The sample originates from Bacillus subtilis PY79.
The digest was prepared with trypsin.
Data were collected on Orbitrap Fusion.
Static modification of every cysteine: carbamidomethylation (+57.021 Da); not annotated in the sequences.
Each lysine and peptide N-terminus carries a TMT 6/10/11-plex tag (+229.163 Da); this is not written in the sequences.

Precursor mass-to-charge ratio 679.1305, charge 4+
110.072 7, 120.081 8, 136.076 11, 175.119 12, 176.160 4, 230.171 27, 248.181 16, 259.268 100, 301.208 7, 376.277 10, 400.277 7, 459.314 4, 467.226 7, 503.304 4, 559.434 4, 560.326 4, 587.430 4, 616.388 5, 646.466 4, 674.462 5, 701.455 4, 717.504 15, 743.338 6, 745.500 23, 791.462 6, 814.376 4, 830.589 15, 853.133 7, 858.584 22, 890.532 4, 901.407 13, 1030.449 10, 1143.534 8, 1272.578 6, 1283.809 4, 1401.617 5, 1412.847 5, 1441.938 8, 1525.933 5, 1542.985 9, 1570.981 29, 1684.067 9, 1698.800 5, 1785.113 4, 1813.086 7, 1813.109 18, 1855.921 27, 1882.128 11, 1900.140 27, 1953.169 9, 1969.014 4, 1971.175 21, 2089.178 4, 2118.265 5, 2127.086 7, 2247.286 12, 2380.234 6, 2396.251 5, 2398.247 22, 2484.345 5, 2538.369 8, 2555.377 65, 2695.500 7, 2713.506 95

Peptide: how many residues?
The peptide is 17 residues long.

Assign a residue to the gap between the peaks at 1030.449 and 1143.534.
Observed 113.085, residue mass 113.084, matched to leucine or isoleucine (L/I).

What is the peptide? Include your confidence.
1) KSALPKEELESAFEYER - 99%

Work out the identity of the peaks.
m/z 2713.51: p
m/z 1570.98: b8
m/z 230.17: tag ion
m/z 1855.92: y13
m/z 1900.14: b11
m/z 745.50: b3
m/z 858.58: b4
m/z 1971.18: b12
m/z 1813.11: b10
m/z 830.59: a4
m/z 717.50: a3
m/z 901.41: y7
m/z 2247.29: b14
m/z 175.12: y1
m/z 136.08: immonium Y
m/z 1882.13: b11-H2O
m/z 1030.45: y8
m/z 1953.17: b12-H2O
m/z 1684.07: b9
m/z 1542.99: a8
m/z 120.08: immonium F
m/z 1143.53: y9
m/z 1441.94: b7
m/z 467.23: y3
m/z 2127.09: y16
m/z 1272.58: y10
m/z 743.34: y5
m/z 674.46: b2
m/z 1401.62: y11
m/z 2118.27: b13
m/z 814.38: y6
m/z 587.43: b1
m/z 559.43: a1
m/z 646.47: a2
m/z 1785.11: a10
m/z 1969.01: y14

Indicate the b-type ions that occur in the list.
b1, b2, b3, b4, b7, b8, b9, b10, b11, b12, b13 and b14.